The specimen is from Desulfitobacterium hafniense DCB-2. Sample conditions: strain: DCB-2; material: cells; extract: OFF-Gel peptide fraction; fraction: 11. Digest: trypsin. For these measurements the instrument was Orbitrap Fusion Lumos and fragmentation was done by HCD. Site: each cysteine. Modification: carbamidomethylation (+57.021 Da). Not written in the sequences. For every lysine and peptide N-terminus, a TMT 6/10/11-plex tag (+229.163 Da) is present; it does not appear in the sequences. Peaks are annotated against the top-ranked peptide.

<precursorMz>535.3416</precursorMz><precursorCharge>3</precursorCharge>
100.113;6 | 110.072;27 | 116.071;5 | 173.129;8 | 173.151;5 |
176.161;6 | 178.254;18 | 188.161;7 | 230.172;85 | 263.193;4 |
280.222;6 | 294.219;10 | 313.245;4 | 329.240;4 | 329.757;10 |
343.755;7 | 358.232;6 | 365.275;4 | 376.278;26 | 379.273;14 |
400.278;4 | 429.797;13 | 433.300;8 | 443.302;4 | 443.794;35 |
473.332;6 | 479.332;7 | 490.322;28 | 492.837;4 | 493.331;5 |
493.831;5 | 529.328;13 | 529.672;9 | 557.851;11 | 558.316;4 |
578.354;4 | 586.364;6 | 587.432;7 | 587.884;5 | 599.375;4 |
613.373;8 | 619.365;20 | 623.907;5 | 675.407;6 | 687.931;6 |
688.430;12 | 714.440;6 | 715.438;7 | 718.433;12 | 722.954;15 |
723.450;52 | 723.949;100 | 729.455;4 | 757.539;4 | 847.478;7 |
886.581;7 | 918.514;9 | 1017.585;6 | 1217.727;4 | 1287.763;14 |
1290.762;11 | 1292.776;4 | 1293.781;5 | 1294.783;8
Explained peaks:
- 230.172: tag ion
- 294.219: b1^2
- 343.755: b2^2
- 376.278: y1
- 379.273: b3^2
- 433.300: y2
- 443.794: b4^2
- 490.322: y3
- 493.331: b5^2
- 493.831: b5^2 13C
- 557.851: b6^2
- 586.364: b7^2
- 587.432: b1
- 619.365: y4
- 718.433: y5
- 757.539: b3
- 847.478: y6
- 886.581: b4
- 918.514: y7
- 1017.585: y8
Shortlist:
1. KVAQ[Deamidated]VEGGK (99%)
Modified residues: deamidation on Q4
Precursor error: +7.2 ppm
Intensity explained: 40%
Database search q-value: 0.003
Species: Desulfitobacterium hafniense
Observed mass: 1603.003 Da